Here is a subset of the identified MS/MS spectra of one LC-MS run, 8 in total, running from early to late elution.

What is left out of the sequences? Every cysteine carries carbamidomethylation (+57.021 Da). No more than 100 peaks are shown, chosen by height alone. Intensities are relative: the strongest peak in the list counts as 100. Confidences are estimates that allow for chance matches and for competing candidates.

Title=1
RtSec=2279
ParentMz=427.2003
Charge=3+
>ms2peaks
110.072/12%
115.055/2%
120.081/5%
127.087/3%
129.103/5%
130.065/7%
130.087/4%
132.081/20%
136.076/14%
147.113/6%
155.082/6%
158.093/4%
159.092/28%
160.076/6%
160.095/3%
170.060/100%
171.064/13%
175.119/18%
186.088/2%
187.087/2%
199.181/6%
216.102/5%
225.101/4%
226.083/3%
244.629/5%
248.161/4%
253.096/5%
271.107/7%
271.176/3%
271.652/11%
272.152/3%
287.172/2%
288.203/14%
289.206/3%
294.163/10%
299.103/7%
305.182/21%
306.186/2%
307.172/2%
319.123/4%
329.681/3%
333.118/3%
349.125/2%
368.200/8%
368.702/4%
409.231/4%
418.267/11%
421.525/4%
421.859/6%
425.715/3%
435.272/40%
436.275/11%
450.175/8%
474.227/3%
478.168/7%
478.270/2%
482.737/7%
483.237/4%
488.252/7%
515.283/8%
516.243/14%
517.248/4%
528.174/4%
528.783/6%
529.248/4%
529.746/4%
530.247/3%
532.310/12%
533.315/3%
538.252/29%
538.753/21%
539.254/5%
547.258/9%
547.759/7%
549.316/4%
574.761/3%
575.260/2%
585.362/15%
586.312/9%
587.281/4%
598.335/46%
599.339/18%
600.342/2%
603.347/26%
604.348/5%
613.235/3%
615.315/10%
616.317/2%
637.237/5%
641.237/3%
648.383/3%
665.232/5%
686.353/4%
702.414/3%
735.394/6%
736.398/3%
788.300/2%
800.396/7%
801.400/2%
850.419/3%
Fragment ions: 175.119 y1 +R, 288.203 y2 +L, 435.272 y3 +F, 598.335 y4 +Y, 735.394 y5 +H, 368.200 y5²⁺, 850.419 y6 +D, 482.737 y7²⁺ +N, 547.258 y8²⁺ +E, 158.093 y1-NH3, 271.176 y2-NH3, 474.227 y7-NH3²⁺, 538.252 y8-H2O²⁺, 528.174 b4-NH3, 665.232 b5-NH3, 333.118 b5-NH3²⁺, 421.525 precursor-NH3³⁺, 110.072 imm H, 120.081 imm F, 136.076 imm Y, 159.092 imm W, 160.095 imm W+i, 289.206 y2+i, 368.702 y5²⁺+i, 421.859 precursor-NH3³⁺+i, 436.275 y3+i, 483.237 y7²⁺+i, 538.753 y8-H2O²⁺+i, 539.254 y8-H2O²⁺+2i, 547.759 y8²⁺+i, 599.339 y4+i, 600.342 y4+2i, 736.398 y5+i
ID: WENDHYFLR (very strong, 99%)

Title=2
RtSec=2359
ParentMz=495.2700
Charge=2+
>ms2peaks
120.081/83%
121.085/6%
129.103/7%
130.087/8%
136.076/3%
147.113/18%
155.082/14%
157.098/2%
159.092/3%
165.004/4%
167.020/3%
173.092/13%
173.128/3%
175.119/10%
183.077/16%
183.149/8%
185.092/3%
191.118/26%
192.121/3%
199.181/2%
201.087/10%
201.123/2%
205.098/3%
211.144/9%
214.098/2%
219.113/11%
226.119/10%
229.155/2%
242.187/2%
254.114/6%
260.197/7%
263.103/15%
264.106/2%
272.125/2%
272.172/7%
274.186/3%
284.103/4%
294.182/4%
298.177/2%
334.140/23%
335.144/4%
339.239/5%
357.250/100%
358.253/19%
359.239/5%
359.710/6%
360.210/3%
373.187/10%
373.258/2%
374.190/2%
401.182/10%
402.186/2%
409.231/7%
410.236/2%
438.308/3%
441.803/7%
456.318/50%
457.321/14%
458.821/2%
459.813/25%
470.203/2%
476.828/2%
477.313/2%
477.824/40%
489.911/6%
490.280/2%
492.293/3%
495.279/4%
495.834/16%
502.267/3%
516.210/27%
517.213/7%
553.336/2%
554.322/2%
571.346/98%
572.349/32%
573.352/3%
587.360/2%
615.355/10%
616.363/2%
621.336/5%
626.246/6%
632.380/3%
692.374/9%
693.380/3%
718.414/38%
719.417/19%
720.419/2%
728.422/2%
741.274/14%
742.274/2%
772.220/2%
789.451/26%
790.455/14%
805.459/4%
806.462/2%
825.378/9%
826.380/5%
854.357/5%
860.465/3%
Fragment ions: 147.113 y1 +K, 260.197 y2 +L, 357.250 y3 +P, 456.318 y4 +V, 571.346 y5 +D, 718.414 y6 +F, 359.710 y6²⁺, 789.451 y7 +A, 201.087 b2 +EA, 272.125 b3 +A, 129.103 y1-H2O, 130.087 y1-NH3, 242.187 y2-H2O, 339.239 y3-H2O, 438.308 y4-H2O, 553.336 y5-H2O, 554.322 y5-NH3, 183.077 b2-H2O, 254.114 b3-H2O, 401.182 b4-H2O, 516.210 b5-H2O, 173.092 a2, 183.149 internal-PL-CO, 191.118 internal-AF-CO, 211.144 internal-PL, 219.113 internal-AF, 263.103 internal-FD, 334.140 internal-AFD, 120.081 imm F, 121.085 imm F+i, 192.121 internal-AF-CO+i, 264.106 internal-FD+i, 335.144 internal-AFD+i, 358.253 y3+i, 360.210 y6²⁺+i, 402.186 b4-H2O+i, 457.321 y4+i, 517.213 b5-H2O+i, 572.349 y5+i, 573.352 y5+2i, 719.417 y6+i, 720.419 y6+2i, 790.455 y7+i
ID: EAAFDVPLK (very strong, 99%)

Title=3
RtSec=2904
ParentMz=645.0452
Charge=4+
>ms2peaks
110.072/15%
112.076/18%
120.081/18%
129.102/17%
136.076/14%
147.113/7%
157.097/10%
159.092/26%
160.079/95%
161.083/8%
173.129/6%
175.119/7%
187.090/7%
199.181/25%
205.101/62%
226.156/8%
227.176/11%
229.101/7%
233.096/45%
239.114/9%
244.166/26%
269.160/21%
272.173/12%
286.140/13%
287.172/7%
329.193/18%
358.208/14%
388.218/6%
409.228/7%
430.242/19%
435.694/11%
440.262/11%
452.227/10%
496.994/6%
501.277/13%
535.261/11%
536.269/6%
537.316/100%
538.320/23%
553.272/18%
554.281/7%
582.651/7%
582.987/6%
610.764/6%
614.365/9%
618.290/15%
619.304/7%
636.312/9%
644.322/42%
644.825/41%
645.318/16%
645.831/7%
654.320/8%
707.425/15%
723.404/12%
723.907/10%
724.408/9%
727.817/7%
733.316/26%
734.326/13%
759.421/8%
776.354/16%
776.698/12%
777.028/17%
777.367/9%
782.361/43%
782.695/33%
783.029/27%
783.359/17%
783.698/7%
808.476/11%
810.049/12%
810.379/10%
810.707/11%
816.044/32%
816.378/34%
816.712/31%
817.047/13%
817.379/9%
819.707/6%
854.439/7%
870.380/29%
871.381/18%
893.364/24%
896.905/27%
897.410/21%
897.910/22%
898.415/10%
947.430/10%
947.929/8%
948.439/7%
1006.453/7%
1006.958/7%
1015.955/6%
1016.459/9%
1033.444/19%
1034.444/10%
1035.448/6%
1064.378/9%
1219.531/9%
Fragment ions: 147.113 y1 +K, 244.166 y2 +P, 358.208 y3 +N, 618.290 y5 +ME, 733.316 y6 +D, 870.380 y7 +H, 435.694 y7²⁺, 1033.444 y8 +Y, 1219.531 y9 +W, 896.905 y14²⁺, 947.430 y15²⁺ +T, 1015.955 y16²⁺ +H, 782.361 y20³⁺, 816.044 y21³⁺ +T, 233.096 b2 +MT, 129.102 y1-H2O, 226.156 y2-H2O, 205.101 a2, 110.072 imm H, 120.081 imm F, 136.076 imm Y, 159.092 imm W, 734.326 y6+i, 782.695 y20³⁺+i, 783.029 y20³⁺+2i, 783.359 y20³⁺+3i, 816.378 y21³⁺+i, 816.712 y21³⁺+2i, 817.047 y21³⁺+3i, 871.381 y7+i, 897.410 y14²⁺+i, 897.910 y14²⁺+2i, 898.415 y14²⁺+3i, 947.929 y15²⁺+i, 948.439 y15²⁺+2i, 1016.459 y16²⁺+i, 1034.444 y8+i, 1035.448 y8+2i
ID: MTGSGIHTPLESFWYHDMENPK (very strong, 99%)

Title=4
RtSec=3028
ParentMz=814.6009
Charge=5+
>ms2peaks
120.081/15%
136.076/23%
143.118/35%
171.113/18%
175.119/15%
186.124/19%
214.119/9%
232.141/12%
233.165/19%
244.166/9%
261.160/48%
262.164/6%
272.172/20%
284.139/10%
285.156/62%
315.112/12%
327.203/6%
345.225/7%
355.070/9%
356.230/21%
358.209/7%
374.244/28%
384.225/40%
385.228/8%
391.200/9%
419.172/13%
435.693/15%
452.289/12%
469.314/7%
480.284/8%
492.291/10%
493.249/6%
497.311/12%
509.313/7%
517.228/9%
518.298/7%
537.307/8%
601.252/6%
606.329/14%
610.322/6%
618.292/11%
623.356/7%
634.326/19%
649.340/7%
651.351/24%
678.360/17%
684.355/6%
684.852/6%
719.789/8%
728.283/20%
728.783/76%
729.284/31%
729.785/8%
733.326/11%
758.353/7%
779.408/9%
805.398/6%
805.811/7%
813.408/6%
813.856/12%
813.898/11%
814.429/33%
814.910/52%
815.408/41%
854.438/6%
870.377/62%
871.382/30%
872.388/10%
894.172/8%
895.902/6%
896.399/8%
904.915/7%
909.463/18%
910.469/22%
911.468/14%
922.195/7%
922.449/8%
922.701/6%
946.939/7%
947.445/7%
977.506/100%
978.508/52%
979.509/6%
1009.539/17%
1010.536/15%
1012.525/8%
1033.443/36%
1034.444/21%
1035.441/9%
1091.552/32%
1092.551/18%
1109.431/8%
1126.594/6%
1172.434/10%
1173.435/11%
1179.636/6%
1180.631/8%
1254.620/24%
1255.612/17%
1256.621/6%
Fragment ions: 244.166 y2 +PK, 358.209 y3 +N, 618.292 y5 +ME, 733.326 y6 +D, 870.377 y7 +H, 435.693 y7²⁺, 1033.443 y8 +Y, 517.228 y8²⁺, 171.113 b2 +GI, 285.156 b3 +N, 384.225 b4 +V, 497.311 b5 +L, 480.284 b5-NH3, 143.118 a2, 356.230 a4, 469.314 a5, 327.203 internal-INV, 120.081 imm F, 136.076 imm Y, 385.228 b4+i, 871.382 y7+i, 872.388 y7+2i, 1034.444 y8+i, 1035.441 y8+2i
ID: GINVLAANVHHPVLGMTGSGIHTPLESFWYHDMENPK (strong, 90%)

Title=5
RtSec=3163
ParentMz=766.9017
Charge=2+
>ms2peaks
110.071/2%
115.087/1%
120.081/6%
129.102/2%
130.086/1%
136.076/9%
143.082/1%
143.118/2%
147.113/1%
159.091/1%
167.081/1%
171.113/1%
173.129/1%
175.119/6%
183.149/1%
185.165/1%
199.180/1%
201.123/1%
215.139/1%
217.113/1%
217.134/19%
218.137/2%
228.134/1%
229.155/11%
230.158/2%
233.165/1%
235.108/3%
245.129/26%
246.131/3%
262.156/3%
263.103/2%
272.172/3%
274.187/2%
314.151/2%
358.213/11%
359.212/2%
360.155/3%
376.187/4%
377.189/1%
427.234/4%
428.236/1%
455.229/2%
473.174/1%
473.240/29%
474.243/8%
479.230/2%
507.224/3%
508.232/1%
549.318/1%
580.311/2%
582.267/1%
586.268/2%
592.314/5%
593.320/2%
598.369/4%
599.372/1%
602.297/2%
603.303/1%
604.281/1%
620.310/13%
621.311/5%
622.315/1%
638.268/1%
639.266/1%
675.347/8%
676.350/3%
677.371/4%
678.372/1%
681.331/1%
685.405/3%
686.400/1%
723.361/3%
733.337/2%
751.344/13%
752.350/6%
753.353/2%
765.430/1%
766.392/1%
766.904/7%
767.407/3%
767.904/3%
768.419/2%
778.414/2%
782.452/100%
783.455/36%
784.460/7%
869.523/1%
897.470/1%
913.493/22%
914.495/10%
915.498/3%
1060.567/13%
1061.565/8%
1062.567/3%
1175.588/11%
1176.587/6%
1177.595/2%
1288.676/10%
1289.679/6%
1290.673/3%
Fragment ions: 175.119 y1 +R, 274.187 y2 +V, 598.369 y5 +PQV, 685.405 y6 +S, 782.452 y7 +P, 913.493 y8 +M, 1060.567 y9 +F, 1175.588 y10 +D, 1288.676 y11 +L, 245.129 b2 +PF, 358.213 b3 +L, 473.240 b4 +D, 620.310 b5 +F, 751.344 b6 +M, 455.229 b4-H2O, 602.297 b5-H2O, 733.337 b6-H2O, 217.134 a2, 592.314 a5, 766.904 precursor²⁺, 228.134 internal-QV, 235.108 internal-DF-CO, 263.103 internal-DF, 376.187 internal-FLD, 507.224 internal-LDFM, 120.081 imm F, 218.137 a2+i, 246.131 b2+i, 377.189 internal-FLD+i, 474.243 b4+i, 508.232 internal-LDFM+i, 593.320 a5+i, 599.372 y5+i, 603.303 b5-H2O+i, 621.311 b5+i, 622.315 b5+2i, 752.350 b6+i, 753.353 b6+2i, 767.407 precursor²⁺+i, 767.904 precursor²⁺+2i, 783.455 y7+i, 784.460 y7+2i, 914.495 y8+i, 915.498 y8+2i, 1061.565 y9+i, 1062.567 y9+2i, 1176.587 y10+i, 1177.595 y10+2i, 1289.679 y11+i, 1290.673 y11+2i
ID: PFLDFMPSPQVVR (very strong, 99%)

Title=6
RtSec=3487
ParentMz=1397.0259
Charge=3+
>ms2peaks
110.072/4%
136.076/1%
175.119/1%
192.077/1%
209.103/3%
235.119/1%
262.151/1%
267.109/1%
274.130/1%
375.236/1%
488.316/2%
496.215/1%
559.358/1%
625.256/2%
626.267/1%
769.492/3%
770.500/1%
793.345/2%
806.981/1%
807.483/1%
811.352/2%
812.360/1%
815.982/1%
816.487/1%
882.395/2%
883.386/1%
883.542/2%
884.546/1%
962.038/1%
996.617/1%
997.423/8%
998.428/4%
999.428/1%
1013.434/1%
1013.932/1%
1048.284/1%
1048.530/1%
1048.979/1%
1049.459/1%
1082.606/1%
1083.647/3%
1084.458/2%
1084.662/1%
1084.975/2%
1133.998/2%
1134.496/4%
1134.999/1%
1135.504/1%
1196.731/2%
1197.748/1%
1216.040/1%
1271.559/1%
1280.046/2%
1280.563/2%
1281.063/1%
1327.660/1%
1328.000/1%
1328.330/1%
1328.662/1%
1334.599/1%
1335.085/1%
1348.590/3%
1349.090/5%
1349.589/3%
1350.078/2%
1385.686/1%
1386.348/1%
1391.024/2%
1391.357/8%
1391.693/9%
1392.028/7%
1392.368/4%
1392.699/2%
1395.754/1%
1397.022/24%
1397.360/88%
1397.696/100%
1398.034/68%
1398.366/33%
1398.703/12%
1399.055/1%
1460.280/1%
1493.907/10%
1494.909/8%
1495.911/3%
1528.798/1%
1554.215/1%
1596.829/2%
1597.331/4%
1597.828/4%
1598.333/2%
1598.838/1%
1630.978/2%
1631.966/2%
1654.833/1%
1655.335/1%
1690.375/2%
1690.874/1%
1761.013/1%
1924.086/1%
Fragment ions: 175.119 y1 +R, 262.151 y2 +S, 375.236 y3 +I, 488.316 y4 +L, 559.358 y5 +A, 769.492 y7 +PL, 883.542 y8 +N, 996.617 y9 +L, 1083.647 y10 +S, 1196.731 y11 +L, 1493.907 y14 +PSI, 1630.978 y15 +H, 815.982 y15²⁺, 962.038 y17²⁺ +YE, 1082.606 y20²⁺ +AAV, 1596.829 y28²⁺, 1327.660 y36³⁺, 209.103 b2 +AH, 496.215 b5 +TGE, 625.256 b6 +E, 811.352 b8 +SV, 882.395 b9 +A, 997.423 b10 +D, 1134.496 b11 +H, 1271.559 b12 +H, 1013.434 b18²⁺, 1084.458 b20²⁺ +AA, 1133.998 b21²⁺ +V, 1280.046 b23²⁺ +YE, 1348.590 b24²⁺ +H, 806.981 y15-H2O²⁺, 793.345 b8-H2O, 1391.024 precursor-H2O³⁺, 1391.357 precursor-NH3³⁺, 1397.022 precursor³⁺, 235.119 internal-HP, 267.109 internal-HE, 110.072 imm H, 136.076 imm Y, 770.500 y7+i, 807.483 y15-H2O²⁺+i, 812.360 b8+i, 816.487 y15²⁺+i, 884.546 y8+i, 998.428 b10+i, 999.428 b10+2i, 1013.932 b18²⁺+i, 1135.504 b11+i, 1328.000 y36³⁺+i, 1328.330 y36³⁺+2i, 1328.662 y36³⁺+3i, 1349.090 b24²⁺+i, 1349.589 b24²⁺+2i, 1391.693 precursor-NH3³⁺+i, 1392.028 precursor-NH3³⁺+2i, 1392.368 precursor-NH3³⁺+3i, 1397.360 precursor³⁺+i, 1397.696 precursor³⁺+2i, 1398.034 precursor³⁺+3i, 1494.909 y14+i, 1495.911 y14+2i, 1597.331 y28²⁺+i, 1597.828 y28²⁺+2i, 1598.333 y28²⁺+3i
ID: AHTGEESVADHHEAEYYVAAVYEHPSILSLNPLALISR (very strong, 99%)

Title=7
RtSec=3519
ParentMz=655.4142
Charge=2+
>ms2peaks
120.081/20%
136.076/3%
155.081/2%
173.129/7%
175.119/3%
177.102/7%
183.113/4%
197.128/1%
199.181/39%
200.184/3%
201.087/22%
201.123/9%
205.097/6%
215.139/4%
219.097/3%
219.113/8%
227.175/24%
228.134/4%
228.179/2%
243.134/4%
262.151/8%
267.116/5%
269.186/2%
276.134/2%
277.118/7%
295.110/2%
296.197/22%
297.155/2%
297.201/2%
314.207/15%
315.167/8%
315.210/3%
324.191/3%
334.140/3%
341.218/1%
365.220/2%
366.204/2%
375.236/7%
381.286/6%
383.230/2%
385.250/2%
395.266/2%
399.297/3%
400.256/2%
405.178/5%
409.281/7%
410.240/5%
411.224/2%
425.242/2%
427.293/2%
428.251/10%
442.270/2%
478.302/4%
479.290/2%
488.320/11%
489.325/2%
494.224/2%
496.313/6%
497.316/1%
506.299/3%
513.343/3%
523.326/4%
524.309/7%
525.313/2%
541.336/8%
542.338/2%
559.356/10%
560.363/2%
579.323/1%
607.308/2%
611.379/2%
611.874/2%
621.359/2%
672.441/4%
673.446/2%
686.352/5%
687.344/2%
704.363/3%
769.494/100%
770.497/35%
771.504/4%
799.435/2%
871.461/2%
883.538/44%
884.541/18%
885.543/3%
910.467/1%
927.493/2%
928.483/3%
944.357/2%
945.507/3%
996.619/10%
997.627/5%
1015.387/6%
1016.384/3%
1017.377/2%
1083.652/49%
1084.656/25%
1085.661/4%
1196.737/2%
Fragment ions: 175.119 y1 +R, 262.151 y2 +S, 375.236 y3 +I, 488.320 y4 +L, 559.356 y5 +A, 672.441 y6 +L, 769.494 y7 +P, 385.250 y7²⁺, 883.538 y8 +N, 442.270 y8²⁺, 996.619 y9 +L, 1083.652 y10 +S, 1196.737 y11 +L, 227.175 b2 +IL, 314.207 b3 +S, 427.293 b4 +L, 541.336 b5 +N, 296.197 b3-H2O, 409.281 b4-H2O, 523.326 b5-H2O, 524.309 b5-NH3, 621.359 b6-NH3, 199.181 a2, 399.297 a4, 513.343 a5, 173.129 internal-LS-CO, 183.113 internal-LS-H2O, 201.123 internal-LS, 228.134 internal-LN, 297.155 internal-SLN-H2O, 315.167 internal-SLN, 395.266 internal-PLAL, 428.251 internal-LSLN, 200.184 a2+i, 228.179 b2+i, 297.201 b3-H2O+i, 315.210 b3+i, 489.325 y4+i, 525.313 b5-NH3+i, 542.338 b5+i, 560.363 y5+i, 673.446 y6+i, 770.497 y7+i, 771.504 y7+2i, 884.541 y8+i, 885.543 y8+2i, 997.627 y9+i, 1084.656 y10+i, 1085.661 y10+2i
ID: ILSLNPLALISR (very strong, 99%)

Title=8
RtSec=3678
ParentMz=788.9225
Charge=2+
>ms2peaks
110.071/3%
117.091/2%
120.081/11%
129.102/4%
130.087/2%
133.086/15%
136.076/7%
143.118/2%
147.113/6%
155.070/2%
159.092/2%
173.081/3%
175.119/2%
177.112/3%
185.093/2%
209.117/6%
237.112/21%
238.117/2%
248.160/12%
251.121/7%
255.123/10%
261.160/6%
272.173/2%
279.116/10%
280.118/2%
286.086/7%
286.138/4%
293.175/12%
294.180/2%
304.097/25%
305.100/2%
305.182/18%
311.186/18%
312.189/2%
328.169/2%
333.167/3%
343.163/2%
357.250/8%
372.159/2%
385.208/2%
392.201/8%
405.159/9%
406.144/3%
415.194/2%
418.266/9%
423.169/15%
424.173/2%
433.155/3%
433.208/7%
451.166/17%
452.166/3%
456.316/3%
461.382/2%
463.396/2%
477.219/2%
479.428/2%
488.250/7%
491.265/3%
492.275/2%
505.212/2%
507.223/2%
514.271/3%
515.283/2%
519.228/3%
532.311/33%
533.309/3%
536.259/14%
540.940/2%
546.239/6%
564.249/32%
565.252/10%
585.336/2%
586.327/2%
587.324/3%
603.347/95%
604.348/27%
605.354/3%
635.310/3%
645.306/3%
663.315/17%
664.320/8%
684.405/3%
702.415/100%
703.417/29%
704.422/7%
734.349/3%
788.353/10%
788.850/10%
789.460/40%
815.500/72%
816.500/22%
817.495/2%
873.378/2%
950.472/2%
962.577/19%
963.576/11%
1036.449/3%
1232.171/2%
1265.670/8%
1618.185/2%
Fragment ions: 147.113 y1 +K, 248.160 y2 +T, 305.182 y3 +G, 418.266 y4 +L, 532.311 y5 +N, 603.347 y6 +A, 702.415 y7 +V, 815.500 y8 +L, 962.577 y9 +F, 129.102 y1-H2O, 130.087 y1-NH3, 515.283 y5-NH3, 585.336 y6-H2O, 586.327 y6-NH3, 684.405 y7-H2O, 514.271 b9-H2O²⁺, 251.121 internal-MF-CO, 261.160 internal-FL, 279.116 internal-MF, 304.097 internal-GDM, 392.201 internal-MFL, 451.166 internal-GDMF, 120.081 imm F, 280.118 internal-MF+i, 305.100 internal-GDM+i, 452.166 internal-GDMF+i, 604.348 y6+i, 605.354 y6+2i, 703.417 y7+i, 704.422 y7+2i, 816.500 y8+i, 963.576 y9+i
ID: [Acetyl]-IRGDMFLVANLGTK (strong, 90%)

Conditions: Sample source (organism): Homo sapiens. How were the ions fragmented? By HCD.